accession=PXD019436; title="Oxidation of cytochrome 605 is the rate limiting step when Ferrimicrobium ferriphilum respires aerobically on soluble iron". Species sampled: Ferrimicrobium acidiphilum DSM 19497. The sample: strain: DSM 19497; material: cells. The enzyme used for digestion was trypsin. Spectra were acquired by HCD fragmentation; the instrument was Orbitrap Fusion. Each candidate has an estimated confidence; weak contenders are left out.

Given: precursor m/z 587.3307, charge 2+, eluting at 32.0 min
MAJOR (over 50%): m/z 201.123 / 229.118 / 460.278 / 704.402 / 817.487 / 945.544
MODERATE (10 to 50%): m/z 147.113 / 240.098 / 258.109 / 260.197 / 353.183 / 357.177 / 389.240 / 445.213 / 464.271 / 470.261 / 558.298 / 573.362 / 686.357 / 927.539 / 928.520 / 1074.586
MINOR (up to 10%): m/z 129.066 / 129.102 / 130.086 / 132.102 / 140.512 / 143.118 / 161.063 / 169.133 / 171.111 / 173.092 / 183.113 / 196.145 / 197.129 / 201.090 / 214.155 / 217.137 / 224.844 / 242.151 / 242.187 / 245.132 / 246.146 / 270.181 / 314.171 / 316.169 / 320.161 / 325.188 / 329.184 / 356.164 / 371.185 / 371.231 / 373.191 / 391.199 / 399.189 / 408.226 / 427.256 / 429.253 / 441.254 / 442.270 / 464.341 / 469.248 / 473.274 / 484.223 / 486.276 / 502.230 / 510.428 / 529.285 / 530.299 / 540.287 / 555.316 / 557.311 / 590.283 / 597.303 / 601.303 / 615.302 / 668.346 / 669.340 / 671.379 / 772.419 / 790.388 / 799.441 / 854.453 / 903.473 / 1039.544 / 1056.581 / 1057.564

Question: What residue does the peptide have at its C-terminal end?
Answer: Lysine, K.

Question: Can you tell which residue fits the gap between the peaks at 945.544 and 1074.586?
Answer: Observed difference: 129.042. Matching residue: glutamate (E). Residue mass: 129.043.

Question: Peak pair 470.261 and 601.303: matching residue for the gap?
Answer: A residue mass of 131.040, that of methionine (M), matches the observed gap of 131.042.

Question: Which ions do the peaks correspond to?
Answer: 147.113 y1; 260.197 y2; 389.240 y3; 460.278 y4; 573.362 y5; 704.402 y6; 817.487 y7; 945.544 y8; 473.274 y8(2+); 1074.586 y9; 229.118 b2; 357.177 b3; 470.261 b4; 601.303 b5; 129.102 y1-18; 130.086 y1-17; 242.187 y2-18; 371.231 y3-18; 442.270 y4-18; 927.539 y8-18; 928.520 y8-17; 464.271 y8-18(2+); 1056.581 y9-18; 1057.564 y9-17; 529.285 y9-17(2+); 201.123 a2; 329.184 a3; 214.155 QL-28 internal; 217.137 LM-28 internal; 240.098 EQ-18 internal; 242.151 QL internal; 245.132 LM internal; 258.109 EQ internal; 314.171 IAE internal; 316.169 MIA internal; 373.191 QLM internal; 427.256 IAEI internal; 429.253 LMIA internal; 445.213 MIAE internal; 486.276 QLMI internal; 502.230 EQLM internal

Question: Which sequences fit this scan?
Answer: VEQLMIAEIK
ID confidence: confident, 99%

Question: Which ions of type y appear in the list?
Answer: y1, y2, y3, y4, y5, y6, y7, y8 and y9.

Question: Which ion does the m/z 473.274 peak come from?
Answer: Identity of m/z 473.274: y8(2+) - the last 8 residues (QLMIAEIK), charge 2+.